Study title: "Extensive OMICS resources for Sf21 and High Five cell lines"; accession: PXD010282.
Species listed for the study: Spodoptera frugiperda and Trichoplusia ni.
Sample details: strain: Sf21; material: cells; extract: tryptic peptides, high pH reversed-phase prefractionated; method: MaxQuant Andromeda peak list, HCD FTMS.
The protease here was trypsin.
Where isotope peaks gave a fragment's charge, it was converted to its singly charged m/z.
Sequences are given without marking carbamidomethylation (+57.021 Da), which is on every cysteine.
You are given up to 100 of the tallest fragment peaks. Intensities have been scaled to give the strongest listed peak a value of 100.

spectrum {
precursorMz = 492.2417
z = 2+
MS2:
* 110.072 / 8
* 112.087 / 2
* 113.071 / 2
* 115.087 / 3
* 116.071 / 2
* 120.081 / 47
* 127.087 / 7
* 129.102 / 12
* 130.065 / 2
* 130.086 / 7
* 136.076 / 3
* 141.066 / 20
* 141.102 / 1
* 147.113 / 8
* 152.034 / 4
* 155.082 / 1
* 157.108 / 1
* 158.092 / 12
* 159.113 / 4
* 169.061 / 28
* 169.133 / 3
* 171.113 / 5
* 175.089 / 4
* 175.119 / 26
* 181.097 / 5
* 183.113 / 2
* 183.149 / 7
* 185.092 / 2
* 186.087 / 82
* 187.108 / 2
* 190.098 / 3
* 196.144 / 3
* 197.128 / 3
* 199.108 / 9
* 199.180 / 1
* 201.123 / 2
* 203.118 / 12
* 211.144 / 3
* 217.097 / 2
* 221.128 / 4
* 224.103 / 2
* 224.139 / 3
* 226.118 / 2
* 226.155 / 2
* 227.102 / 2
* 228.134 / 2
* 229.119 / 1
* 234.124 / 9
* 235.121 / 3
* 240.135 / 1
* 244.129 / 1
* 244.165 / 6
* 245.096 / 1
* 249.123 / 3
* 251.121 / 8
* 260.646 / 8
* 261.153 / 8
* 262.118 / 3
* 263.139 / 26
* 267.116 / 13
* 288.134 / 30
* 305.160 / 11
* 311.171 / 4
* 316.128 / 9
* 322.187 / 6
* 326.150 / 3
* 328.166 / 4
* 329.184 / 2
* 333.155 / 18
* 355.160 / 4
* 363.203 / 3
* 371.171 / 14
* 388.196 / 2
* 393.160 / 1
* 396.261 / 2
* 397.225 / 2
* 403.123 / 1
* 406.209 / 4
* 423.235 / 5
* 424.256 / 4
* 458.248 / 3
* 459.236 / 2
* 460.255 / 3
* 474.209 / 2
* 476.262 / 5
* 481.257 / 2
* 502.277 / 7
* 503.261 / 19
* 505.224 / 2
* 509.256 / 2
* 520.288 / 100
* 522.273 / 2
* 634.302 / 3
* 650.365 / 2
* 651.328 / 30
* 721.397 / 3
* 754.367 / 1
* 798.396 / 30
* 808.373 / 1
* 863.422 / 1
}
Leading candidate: ANFMPTFR
Chance of being right: 99%
Mods: none
Calculated monoisotopic mass: 982.4695 Da
Error: -0.6 ppm
Backbone bonds with an ion: 6 of 7
Neutral mass: 982.469 Da
Residues the ladder does not order: A1-N2
Interpreted peaks: Imm-R-NH3 (112.087) | Imm-F (120.081) | y1-H2O (157.108) | a2 (158.092) | b2-NH3 (169.061) | internal-PT-CO (171.113) | y1 (175.119) | internal-PT-H2O (181.097) | b2 (186.087) | internal-PT (199.108) | internal-TF-CO (221.128) | internal-NF-CO (234.124) | internal-TF (249.123) | y4^2 (260.646) | internal-NF (262.118) | a3 (305.160) | b3-NH3 (316.128) | y2 (322.187) | b3 (333.155) | internal-NFM (393.160) | y3-NH3 (406.209) | y3 (423.235) | y4-H2O (502.277) | y4-NH3 (503.261) | y4 (520.288) | y5-NH3 (634.302) | y5 (651.328) | y6 (798.396)